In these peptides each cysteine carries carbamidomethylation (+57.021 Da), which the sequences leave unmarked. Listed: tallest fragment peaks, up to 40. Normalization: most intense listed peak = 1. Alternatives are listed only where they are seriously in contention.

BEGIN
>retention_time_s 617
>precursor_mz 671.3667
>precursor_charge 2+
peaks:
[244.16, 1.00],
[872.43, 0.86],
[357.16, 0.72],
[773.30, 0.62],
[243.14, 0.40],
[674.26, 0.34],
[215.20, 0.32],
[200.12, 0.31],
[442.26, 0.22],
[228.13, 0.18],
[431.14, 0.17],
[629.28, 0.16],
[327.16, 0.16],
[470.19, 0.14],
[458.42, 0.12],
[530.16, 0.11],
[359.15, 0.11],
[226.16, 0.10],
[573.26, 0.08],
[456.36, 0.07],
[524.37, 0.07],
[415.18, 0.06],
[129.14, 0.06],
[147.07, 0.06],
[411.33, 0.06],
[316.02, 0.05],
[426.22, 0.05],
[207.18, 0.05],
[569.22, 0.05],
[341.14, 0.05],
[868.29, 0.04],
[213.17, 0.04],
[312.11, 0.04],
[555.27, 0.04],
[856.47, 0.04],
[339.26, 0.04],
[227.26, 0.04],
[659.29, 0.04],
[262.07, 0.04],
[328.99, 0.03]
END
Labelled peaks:
147.07  y(1) +K
244.16  y(2) +P
359.15  y(3) +D
458.42  y(4) +V
573.26  y(5) +D
674.26  y(6) +T
773.30  y(7) +V
243.14  b(2) +LE
357.16  b(3) +N
456.36  b(4) +V
569.22  b(5) +I
129.14  y(1)-H2O
226.16  y(2)-H2O
341.14  y(3)-H2O
555.27  y(5)-H2O
339.26  b(3)-H2O
215.20  a(2)
856.47  a(8)
Top candidate: LENVIVTDVDPK, 95%
Molecular formula: C59H100N14O21
Error: +0.1 ppm
Intensity explained: 59%
Bond coverage: 10 of 11
Stretches of unproven order: L1-E2

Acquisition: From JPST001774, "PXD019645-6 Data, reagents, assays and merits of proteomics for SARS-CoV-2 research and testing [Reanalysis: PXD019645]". Digestion of the proteins employed trypsin. Acquisition instrument: Orbitrap Fusion Lumos. Expect fragment mass errors of up to 0.5 m/z.